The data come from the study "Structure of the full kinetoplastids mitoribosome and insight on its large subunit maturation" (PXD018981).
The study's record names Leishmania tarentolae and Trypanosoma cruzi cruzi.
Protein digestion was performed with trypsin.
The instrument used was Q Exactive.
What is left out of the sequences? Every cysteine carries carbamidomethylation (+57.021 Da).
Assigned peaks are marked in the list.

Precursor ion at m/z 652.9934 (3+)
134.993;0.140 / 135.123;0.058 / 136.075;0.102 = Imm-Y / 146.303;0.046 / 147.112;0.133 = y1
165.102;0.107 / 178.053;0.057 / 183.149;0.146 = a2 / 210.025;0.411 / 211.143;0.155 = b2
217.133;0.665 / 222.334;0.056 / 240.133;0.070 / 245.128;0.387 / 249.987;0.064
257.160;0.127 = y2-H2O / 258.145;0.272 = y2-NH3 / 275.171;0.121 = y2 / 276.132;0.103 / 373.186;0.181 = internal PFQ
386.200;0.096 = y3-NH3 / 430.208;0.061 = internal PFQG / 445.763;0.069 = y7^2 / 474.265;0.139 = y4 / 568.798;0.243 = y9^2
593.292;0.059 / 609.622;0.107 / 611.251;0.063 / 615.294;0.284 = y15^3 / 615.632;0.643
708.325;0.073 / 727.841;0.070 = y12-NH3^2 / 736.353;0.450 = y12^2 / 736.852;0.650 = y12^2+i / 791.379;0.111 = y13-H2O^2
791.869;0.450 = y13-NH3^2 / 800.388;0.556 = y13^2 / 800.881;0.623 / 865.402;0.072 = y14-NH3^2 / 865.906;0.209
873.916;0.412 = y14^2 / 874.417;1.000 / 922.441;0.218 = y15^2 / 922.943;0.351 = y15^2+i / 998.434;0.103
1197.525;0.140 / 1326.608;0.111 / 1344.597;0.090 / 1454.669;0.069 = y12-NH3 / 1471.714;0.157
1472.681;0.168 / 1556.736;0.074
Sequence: IPFQGYDMDRFLAQQK (very strong, 99%)
Modifications: none | Formula: C89H133N23O25S | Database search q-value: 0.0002 | Measured neutral mass: 1955.958 Da | Order taken from the database: G5-D7, M8-D9, R10-L12, A13-Q14